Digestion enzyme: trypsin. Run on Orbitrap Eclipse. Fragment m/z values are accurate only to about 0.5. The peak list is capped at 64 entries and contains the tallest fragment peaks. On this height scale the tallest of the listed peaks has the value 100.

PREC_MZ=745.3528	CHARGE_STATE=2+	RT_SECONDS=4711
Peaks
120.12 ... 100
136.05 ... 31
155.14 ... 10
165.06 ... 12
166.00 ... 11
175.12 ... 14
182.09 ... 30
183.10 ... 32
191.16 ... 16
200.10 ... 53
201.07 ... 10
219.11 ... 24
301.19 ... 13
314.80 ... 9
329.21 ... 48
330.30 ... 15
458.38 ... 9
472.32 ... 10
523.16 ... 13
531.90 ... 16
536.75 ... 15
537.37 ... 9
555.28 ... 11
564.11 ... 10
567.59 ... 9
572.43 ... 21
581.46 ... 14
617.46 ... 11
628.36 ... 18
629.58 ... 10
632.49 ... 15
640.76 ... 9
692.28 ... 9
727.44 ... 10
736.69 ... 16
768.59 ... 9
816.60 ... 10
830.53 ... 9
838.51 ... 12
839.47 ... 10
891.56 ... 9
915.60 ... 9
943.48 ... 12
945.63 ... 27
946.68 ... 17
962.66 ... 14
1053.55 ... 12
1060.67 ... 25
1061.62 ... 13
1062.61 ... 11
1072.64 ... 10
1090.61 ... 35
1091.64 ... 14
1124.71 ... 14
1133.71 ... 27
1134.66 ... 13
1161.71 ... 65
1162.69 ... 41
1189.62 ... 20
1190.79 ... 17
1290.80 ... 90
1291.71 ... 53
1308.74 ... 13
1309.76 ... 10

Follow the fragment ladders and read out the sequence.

Neutral mass 1488.691 Da (precursor m/z 745.3528, 2+).

Reading the y ions from the C-terminus, with water plus a proton (19.018) as the start:
y2 329.21: +310.19 = a gap that could be F + Y, or M(+15.99) + Y
y 816.60: +487.39 = an unresolved gap
y 945.63: +129.03 = E
y 1060.67: +115.04 = D
y 1189.62: +128.95 = E
y 1290.80: +101.18 = T
Gap between the last y ion and the whole peptide (MH+): 198.90 = a gap that could be A + K/Q

The b series goes from the N-terminus, and its starting value is a proton (1.007):
b2 200.10: +199.09 = a gap that could be A + K/Q
b3 301.19: +101.09 = T
b 830.53: +529.34 = an unresolved gap
b 943.48: +112.95 = L/I
b 1090.61: +147.13 = F
b 1161.71: +71.10 = A
b 1308.74: +147.03 = F
What remains between the final b ion and the whole peptide (MH+, less water)? 162.95 = Y

Joining the ladders at b 830.53 and y 816.60: 156.42 = R

The steps fix {199.09}TEDERLFAFY, where a mass stands for residues that they leave open. Mass does not tell L from I, so L stands for either.

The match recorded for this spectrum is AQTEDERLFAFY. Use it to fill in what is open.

The gap of 199.09 is AQ, calculated 199.096.
Whole peptide: calculated 1488.689 Da, measured 1488.691.

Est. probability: 99%
Ion assignments: imm(F) = 120.12 | y(10) = 1290.80 | b(10) = 1161.71 | b(2) = 200.10 | y(10) M+1 = 1291.71 | y(2) = 329.21 | b(10) M+1 = 1162.69 | b(9) = 1090.61 | b(2)-17 = 183.10 | imm(Y) = 136.05 | y(1) or b(2)-18 = 182.09 | y(7) = 945.63 | y(8) = 1060.67 | y(9) = 1189.62 | y(7) M+1 = 946.68 | y(9) M+1 = 1190.79 | parent-18^2+ = 736.69 | b(9) M+1 = 1091.64 | b(3) = 301.19 | y(8) M+1 = 1061.62 | b(11) = 1308.74 | b(8) = 943.48 | y(6) = 816.60 | b(11) M+1 = 1309.76 | b(9)-18 = 1072.64 | b(7) = 830.53